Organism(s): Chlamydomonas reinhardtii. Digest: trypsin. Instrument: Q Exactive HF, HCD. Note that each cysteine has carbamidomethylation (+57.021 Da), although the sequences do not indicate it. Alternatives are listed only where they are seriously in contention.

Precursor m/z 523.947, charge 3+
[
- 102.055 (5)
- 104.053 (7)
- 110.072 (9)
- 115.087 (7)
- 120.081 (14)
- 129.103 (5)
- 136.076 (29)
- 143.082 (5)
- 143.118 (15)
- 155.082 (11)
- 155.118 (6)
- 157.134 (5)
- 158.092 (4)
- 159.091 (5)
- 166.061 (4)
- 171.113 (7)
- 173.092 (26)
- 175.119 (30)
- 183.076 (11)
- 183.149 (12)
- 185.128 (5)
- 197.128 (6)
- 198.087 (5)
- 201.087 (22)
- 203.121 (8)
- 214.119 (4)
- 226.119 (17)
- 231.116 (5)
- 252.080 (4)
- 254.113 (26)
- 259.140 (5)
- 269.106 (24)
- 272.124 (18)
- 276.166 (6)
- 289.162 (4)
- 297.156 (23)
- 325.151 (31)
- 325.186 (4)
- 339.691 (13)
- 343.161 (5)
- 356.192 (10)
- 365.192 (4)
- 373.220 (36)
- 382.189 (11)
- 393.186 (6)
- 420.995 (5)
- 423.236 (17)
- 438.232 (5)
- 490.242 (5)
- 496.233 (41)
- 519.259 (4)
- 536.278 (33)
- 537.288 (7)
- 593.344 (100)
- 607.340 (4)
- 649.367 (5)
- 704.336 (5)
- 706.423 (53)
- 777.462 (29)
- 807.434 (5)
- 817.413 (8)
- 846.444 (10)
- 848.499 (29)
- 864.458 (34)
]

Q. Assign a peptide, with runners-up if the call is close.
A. MHLNPIGTGIYPTR
Estimated probability: 99%

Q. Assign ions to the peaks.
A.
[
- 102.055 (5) ?
- 104.053 (7) imm. M
- 110.072 (9) imm. H
- 115.087 (7) ?
- 120.081 (14) ?
- 129.103 (5) ?
- 136.076 (29) imm. Y
- 143.082 (5) ?
- 143.118 (15) ?
- 155.082 (11) ?
- 155.118 (6) ?
- 157.134 (5) ?
- 158.092 (4) y1-NH3
- 159.091 (5) ?
- 166.061 (4) ?
- 171.113 (7) ?
- 173.092 (26) ?
- 175.119 (30) y1
- 183.076 (11) ?
- 183.149 (12) ?
- 185.128 (5) ?
- 197.128 (6) ?
- 198.087 (5) ?
- 201.087 (22) ?
- 203.121 (8) ?
- 214.119 (4) ?
- 226.119 (17) ?
- 231.116 (5) ?
- 252.080 (4) ?
- 254.113 (26) ?
- 259.140 (5) y2-NH3
- 269.106 (24) b2
- 272.124 (18) ?
- 276.166 (6) y2
- 289.162 (4) ?
- 297.156 (23) ?
- 325.151 (31) ?
- 325.186 (4) y5++
- 339.691 (13) ?
- 343.161 (5) ?
- 356.192 (10) y3-NH3
- 365.192 (4) internal HLN
- 373.220 (36) y3
- 382.189 (11) b3
- 393.186 (6) ?
- 420.995 (5) ?
- 423.236 (17) ?
- 438.232 (5) ?
- 490.242 (5) ?
- 496.233 (41) b4
- 519.259 (4) y4-NH3
- 536.278 (33) y4
- 537.288 (7) ?
- 593.344 (100) ?
- 607.340 (4) ?
- 649.367 (5) y5
- 704.336 (5) ?
- 706.423 (53) ?
- 777.462 (29) ?
- 807.434 (5) y7
- 817.413 (8) ?
- 846.444 (10) ?
- 848.499 (29) ?
- 864.458 (34) y8
]

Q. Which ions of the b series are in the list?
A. b2, b3 and b4.

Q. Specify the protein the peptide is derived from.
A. Calponin-homology (CH) domain-containing protein (CHLRE_17g704300v5, A0A2K3CP55), residues 2076 to 2089.

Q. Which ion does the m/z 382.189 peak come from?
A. Peak m/z 382.189 -> b3: the first 3 residues (MHL), charge 1+.